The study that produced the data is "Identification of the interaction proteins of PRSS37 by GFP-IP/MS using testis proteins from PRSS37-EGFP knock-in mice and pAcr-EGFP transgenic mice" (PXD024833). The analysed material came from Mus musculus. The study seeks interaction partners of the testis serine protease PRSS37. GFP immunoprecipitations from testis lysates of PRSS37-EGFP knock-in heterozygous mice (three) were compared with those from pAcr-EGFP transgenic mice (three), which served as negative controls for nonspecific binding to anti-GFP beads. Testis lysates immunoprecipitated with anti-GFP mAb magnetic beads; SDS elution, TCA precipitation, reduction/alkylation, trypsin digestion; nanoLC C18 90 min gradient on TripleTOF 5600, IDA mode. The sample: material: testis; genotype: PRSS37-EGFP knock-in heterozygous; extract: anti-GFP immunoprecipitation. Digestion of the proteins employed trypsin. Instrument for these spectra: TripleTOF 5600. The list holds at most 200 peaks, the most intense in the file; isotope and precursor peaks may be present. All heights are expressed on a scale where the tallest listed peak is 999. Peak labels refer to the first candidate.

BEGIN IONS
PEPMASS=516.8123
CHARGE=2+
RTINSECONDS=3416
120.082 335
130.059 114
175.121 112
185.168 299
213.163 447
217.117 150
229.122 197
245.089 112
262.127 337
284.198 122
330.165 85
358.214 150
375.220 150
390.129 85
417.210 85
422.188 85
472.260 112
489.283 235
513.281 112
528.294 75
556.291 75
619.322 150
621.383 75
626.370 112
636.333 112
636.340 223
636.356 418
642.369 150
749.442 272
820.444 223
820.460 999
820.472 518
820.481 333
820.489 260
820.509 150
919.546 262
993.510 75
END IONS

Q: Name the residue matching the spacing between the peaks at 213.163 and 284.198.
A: Observed difference: 71.035. Matching residue: alanine (A). Residue mass: 71.037.

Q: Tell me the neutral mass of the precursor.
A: In daltons, 1031.610, from (m/z − 1.00728) × 2.

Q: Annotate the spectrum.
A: 820.47 y7, 213.16 b2, 120.08 Imm-F, 185.17 a2, 749.44 y6, 919.55 y8, 489.28 y4, 636.34 y5, 375.22 y6^2+, 358.21 y3-NH3, 619.32 y5-NH3, 284.20 b3, 175.12 y1, 472.26 y4-NH3

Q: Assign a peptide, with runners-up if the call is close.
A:
  LVAIFNLSR (prob. 0.99)